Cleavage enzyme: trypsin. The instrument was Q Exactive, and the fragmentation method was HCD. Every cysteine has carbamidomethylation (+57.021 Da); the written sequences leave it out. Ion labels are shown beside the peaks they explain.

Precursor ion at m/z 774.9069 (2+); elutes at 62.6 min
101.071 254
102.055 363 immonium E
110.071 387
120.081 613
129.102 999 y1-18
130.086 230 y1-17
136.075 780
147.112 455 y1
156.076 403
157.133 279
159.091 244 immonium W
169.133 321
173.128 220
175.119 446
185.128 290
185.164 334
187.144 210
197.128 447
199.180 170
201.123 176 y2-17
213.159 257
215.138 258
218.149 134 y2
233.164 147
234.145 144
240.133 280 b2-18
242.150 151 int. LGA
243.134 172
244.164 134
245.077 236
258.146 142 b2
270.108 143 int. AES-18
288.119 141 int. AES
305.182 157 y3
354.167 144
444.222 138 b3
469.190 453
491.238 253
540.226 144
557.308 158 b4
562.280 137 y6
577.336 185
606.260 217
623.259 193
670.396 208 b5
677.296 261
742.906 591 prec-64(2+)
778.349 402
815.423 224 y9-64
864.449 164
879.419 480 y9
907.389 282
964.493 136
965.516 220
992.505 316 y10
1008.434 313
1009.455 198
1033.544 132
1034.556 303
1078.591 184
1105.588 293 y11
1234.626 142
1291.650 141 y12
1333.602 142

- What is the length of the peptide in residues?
  A total of 14 residues.

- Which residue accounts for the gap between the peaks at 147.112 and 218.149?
  Delta = 71.037; match: alanine (A) (residue mass 71.037).

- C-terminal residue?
  Lysine [K].

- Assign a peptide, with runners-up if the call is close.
  KEWLLGM[+15.9949]LGAESAK (99%)

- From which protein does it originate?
  DNA topoisomerase 2-alpha (TOP2A, P11388), residues 1034 to 1047.

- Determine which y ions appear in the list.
  y1, y2, y3, y6, y9, y10, y11 and y12.

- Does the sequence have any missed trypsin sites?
  The sequence shows 1: after K1.